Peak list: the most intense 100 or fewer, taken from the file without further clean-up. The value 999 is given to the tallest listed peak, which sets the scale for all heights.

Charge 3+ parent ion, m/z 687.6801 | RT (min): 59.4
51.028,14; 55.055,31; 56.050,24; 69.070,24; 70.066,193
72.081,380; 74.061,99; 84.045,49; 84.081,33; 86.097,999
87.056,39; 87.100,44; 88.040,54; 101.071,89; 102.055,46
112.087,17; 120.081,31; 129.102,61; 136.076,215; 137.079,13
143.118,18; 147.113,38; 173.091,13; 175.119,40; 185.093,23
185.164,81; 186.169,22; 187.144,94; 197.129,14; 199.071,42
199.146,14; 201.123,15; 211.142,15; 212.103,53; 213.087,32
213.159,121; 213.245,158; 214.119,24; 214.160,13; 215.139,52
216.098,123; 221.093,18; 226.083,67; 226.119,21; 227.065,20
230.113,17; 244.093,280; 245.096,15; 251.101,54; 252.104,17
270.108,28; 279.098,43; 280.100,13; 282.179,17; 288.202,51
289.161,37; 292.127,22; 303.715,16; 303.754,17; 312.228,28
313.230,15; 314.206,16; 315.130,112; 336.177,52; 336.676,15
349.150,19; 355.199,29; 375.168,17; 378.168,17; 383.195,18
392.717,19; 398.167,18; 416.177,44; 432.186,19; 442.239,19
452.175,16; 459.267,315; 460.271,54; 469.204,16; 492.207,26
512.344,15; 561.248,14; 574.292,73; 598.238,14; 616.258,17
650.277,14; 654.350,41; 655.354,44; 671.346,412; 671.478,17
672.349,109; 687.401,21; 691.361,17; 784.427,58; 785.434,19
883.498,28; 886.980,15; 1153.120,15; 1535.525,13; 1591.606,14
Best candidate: NEATAEGYQTLVIPDGIGGR (secure)
Modified residues: none
Precursor error: +0.5 ppm
Explained intensity: 80%
Cleavages seen: 11 of 19
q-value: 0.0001
Protein: Glucose-6-phosphate isomerase (pgi, A0ABM9N0D9)
Protein positions: 186-205
Measured neutral mass: 2060.018 Da
Residues whose order the peaks leave open: N1-E2, A5-E6, G7-L11, G16-I17
Fragment assignments:
86.097  L/I immonium
671.346  y7
72.081  V immonium
459.267  y5
244.093  b2
136.076  Y immonium
70.066  P immonium
216.098  a2
213.159  int LV
315.130  b3
672.349  y7 isotope
74.061  T immonium
187.144  int TL-CO
101.071  Q immonium
185.164  int LV-CO
574.292  y6
226.083  b2-H2O
784.427  y8
88.040  D immonium
460.271  y5 isotope
212.103  int QT-H2O
215.139  int TL
336.177  y7++
84.045  E-H2O immonium
102.055  E immonium
87.100  L/I immonium isotope
416.177  b4
175.119  y1
87.056  a1
289.161  y3
213.087  int PD
883.498  y9
270.108  int PDG
185.093  int PD-CO
292.127  int YQ
186.169  int LV-CO isotope
227.065  b2-NH3
442.239  y5-NH3
785.434  y8 isotope
349.150  int GYQ
392.717  y8++
398.167  b4-H2O
221.093  int GY
383.195  int IPDG
616.258  b6
112.087  R-NH3 immonium
230.113  int QT
469.204  b5-H2O
314.206  int TLV
336.676  y7++ isotope
245.096  b2 isotope
211.142  int IP
197.129  int TL-H2O
137.079  Y immonium isotope
173.091  int AT

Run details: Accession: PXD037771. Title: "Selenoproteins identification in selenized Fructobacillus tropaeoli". Species sampled: Fructobacillus tropaeoli. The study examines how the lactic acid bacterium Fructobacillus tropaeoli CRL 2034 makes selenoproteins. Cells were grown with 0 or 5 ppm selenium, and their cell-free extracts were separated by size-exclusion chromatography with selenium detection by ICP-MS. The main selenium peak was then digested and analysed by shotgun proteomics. Conditions of this sample: strain: CRL 2034; material: cell-free extract; medium: MRSf; time: 24 h growth; extract: size-exclusion chromatography selenium peak fraction, trypsin digest. The proteins were cleaved with trypsin. Acquired on Q Exactive HF with HCD.